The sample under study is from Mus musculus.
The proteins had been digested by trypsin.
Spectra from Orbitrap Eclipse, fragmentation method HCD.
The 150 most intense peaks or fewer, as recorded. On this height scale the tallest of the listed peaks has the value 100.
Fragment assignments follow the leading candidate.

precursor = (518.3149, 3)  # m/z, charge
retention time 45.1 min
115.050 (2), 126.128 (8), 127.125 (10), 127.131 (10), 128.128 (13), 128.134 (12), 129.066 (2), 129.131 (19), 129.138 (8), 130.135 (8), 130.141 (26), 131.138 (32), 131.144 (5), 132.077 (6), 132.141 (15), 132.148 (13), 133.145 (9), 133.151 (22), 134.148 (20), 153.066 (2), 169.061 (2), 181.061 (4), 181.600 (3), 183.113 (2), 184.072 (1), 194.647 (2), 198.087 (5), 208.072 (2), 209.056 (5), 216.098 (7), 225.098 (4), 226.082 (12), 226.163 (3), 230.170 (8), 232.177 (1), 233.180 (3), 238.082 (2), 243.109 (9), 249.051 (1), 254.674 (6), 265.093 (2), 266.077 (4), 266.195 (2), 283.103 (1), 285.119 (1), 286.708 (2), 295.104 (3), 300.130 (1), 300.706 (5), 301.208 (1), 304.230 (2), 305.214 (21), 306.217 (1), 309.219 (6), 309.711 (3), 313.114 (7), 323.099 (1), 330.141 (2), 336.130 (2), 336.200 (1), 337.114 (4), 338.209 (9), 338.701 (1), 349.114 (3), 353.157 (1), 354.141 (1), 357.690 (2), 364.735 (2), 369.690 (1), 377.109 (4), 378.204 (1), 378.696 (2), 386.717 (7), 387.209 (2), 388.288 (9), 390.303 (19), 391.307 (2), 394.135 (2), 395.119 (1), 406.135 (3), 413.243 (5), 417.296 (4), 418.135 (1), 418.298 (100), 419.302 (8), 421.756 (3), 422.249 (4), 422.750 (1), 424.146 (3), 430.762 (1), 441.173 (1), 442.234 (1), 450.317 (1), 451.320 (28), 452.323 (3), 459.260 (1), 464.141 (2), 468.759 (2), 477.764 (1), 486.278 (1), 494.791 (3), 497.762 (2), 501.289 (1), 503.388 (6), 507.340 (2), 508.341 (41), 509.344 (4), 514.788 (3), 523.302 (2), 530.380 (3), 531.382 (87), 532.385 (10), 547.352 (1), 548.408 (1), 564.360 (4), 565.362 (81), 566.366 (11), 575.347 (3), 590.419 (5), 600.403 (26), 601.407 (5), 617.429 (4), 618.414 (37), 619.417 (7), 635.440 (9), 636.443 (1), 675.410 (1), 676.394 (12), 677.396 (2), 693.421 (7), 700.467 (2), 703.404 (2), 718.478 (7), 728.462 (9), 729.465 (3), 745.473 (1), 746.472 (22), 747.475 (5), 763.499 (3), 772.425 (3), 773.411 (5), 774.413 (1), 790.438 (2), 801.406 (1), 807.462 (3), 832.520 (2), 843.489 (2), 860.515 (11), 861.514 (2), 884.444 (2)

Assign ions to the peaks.
451.320 -> y1 | 226.163 -> y1^2 | 508.341 -> y2 | 254.674 -> y2^2 | 565.362 -> y3 | 693.421 -> y4 | 807.462 -> y5 | 418.298 -> b1 | 531.382 -> b2 | 618.414 -> b3 | 746.472 -> b4 | 860.515 -> b5 | 547.352 -> y3-18 | 675.410 -> y4-18 | 676.394 -> y4-17 | 338.701 -> y4-17^2 | 790.438 -> y5-17 | 600.403 -> b3-18 | 728.462 -> b4-18 | 843.489 -> b5-17 | 390.303 -> a1 | 503.388 -> a2 | 590.419 -> a3 | 718.478 -> a4 | 832.520 -> a5 | 115.050 -> internal GG | 198.087 -> internal SQ-18 | 216.098 -> internal SQ | 243.109 -> internal QN | 300.130 -> internal NQG | 330.141 -> internal SQN | 305.214 -> intact tag | 126.128 -> reporter | 127.125 -> reporter | 127.131 -> reporter | 128.128 -> reporter | 128.134 -> reporter | 129.131 -> reporter | 129.138 -> reporter | 130.135 -> reporter | 130.141 -> reporter | 131.138 -> reporter | 131.144 -> reporter | 132.141 -> reporter | 132.148 -> reporter | 133.145 -> reporter | 133.151 -> reporter | 134.148 -> reporter | 306.217 -> intact tag iso1 | 391.307 -> a1 iso1 | 419.302 -> b1 iso1 | 452.323 -> y1 iso1 | 509.344 -> y2 iso1 | 532.385 -> b2 iso1 | 566.366 -> y3 iso1 | 601.407 -> b3-18 iso1 | 619.417 -> b3 iso1 | 677.396 -> y4-17 iso1 | 729.465 -> b4-18 iso1 | 747.475 -> b4 iso1 | 861.514 -> b5 iso1

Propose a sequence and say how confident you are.
[+304.2071]-LLSQNQGGK[+304.2071], probability 0.99

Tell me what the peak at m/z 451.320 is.
Peak at m/z 451.320, assigned y1: the last residue (K), charge 1+.